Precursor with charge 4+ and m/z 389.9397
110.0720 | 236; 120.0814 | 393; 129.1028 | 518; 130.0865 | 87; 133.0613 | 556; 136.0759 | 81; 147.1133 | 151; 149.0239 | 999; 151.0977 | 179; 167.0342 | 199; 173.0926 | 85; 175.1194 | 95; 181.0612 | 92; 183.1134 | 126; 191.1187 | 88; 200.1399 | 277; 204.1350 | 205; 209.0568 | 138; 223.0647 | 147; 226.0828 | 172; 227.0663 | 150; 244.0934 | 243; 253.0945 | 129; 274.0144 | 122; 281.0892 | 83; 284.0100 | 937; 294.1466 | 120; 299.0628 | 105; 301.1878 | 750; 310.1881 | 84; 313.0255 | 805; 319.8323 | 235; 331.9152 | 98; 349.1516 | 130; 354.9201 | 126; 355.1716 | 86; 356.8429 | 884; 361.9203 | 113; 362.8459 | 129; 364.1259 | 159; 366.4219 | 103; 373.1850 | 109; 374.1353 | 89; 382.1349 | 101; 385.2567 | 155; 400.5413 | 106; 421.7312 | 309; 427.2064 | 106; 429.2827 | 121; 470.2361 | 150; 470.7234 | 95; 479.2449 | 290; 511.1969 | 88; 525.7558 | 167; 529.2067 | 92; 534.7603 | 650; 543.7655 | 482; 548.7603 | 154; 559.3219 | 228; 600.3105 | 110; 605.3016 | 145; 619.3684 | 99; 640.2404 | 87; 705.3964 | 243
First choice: DQNIEDHFEKPGK (confidence 0.99)
Calculated mass: 1555.7267 Da
Mass error: +1.9 ppm
Protein: Zinc finger protein 669 (ZNF669, Q96BR6)
Species: Homo sapiens
Measured neutral mass: 1555.730 Da
Order not shown by the fragments: D1-Q2, F8-E9
Fragment matches: y3 (301.1878), y9-H2O^2 (534.7603), y1-H2O (129.1028), y9^2 (543.7655), F immonium (120.0814), y7^2 (421.7312), y8^2 (479.2449), y6 (705.3964), b2 (244.0934), H immonium (110.0720), y8^3 (319.8323), y2 (204.1350), y3^2 (151.0977), b2-H2O (226.0828), internal EDH-H2O (364.1259), y1 (147.1133), y8-H2O^2 (470.2361), b2-NH3 (227.0663), y9^3 (362.8459), y4 (429.2827), y10^2 (600.3105), y10^3 (400.5413), internal EDH (382.1349), internal EDHF (529.2067), y1-NH3 (130.0865)

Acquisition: Derived from Homo sapiens. The peptides result from digestion with trypsin. Fragmentation was carried out by HCD.